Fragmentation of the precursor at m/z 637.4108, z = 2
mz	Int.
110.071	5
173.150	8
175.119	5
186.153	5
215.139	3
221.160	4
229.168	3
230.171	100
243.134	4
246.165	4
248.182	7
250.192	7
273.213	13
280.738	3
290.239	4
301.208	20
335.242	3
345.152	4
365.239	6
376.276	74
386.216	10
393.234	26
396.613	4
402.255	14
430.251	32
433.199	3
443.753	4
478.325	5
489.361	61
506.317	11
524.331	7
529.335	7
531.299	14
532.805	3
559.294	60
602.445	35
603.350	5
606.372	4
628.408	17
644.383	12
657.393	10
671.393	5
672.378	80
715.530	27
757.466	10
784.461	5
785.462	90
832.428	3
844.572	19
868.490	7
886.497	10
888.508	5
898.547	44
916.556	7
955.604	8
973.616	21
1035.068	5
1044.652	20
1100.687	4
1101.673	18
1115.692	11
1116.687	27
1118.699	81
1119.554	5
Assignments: 376.276 y1 | 489.361 y2 | 602.445 y3 | 715.530 y4 | 844.572 y5 | 973.616 y6 | 301.208 b1 | 430.251 b2 | 559.294 b3 | 672.378 b4 | 785.462 b5 | 898.547 b6 | 955.604 y6-H2O | 273.213 a1 | 402.255 a2 | 531.299 a3 | 644.383 a4 | 757.466 a5 | 628.408 p-H2O++ | 215.139 EL-CO internal | 243.134 EL internal | 230.171 tag ion
First choice: (+229.16)-AEELLLK(+229.16)
Match confidence: 95%
Formula: C53[13C]8H106N10[15N]2O16 | Precursor mass error: +0.9 ppm | Cleavages seen: 6 of 6 | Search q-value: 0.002 | Order taken from the database: none

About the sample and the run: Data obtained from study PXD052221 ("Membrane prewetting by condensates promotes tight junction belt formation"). Species: Canis lupus familiaris. Experimental condition: strain: MDCK-II. Digestion enzyme: trypsin. Acquisition was done on Orbitrap Fusion Lumos.